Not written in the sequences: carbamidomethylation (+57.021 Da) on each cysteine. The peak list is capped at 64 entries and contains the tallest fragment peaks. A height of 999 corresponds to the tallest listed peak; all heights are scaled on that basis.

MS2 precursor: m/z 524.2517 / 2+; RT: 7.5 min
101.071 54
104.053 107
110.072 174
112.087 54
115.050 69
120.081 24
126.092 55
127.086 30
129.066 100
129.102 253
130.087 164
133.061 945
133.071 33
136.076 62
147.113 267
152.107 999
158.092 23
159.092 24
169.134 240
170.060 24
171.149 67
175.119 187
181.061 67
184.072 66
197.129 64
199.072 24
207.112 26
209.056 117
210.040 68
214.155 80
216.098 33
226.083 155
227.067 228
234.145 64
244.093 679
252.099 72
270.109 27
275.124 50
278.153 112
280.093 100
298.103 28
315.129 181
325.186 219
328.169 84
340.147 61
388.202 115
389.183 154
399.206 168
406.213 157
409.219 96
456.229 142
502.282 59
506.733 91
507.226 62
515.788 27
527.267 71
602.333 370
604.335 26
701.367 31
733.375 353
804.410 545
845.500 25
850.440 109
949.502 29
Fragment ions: 147.113 y1; 278.153 y2; 406.213 y3; 602.333 y4; 733.375 y5; 804.410 y6; 244.093 b2; 315.129 b3; 129.102 y1-H2O; 130.087 y1-NH3; 388.202 y3-H2O; 389.183 y3-NH3; 226.083 b2-H2O; 227.067 b2-NH3; 298.103 b3-NH3; 216.098 a2; 399.206 internal AMK(cr); 456.229 internal MK(cr)Q; 527.267 internal QAMK(cr); 101.071 immonium Q; 104.053 immonium M
Likeliest peptide: DQAMK(cr)QMK, probability 99%
Chemical formula: C43H74N12O14S2 | Monoisotopic mass: 1046.4889 Da | Matched intensity: 47% | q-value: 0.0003 | Protein: Peptide chain release factor 2 (prfB, P66024) | Species: Escherichia coli | Measured neutral mass: 1046.489 Da

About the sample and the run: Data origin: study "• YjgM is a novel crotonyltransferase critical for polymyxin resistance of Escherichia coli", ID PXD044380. The sample derives from Escherichia coli. The sample: material: whole-cell protein; genotype: wild type; extract: crotonyl-lysine peptide enrichment. The proteins underwent trypsin digestion. Spectra were acquired by HCD fragmentation; the instrument was Q Exactive.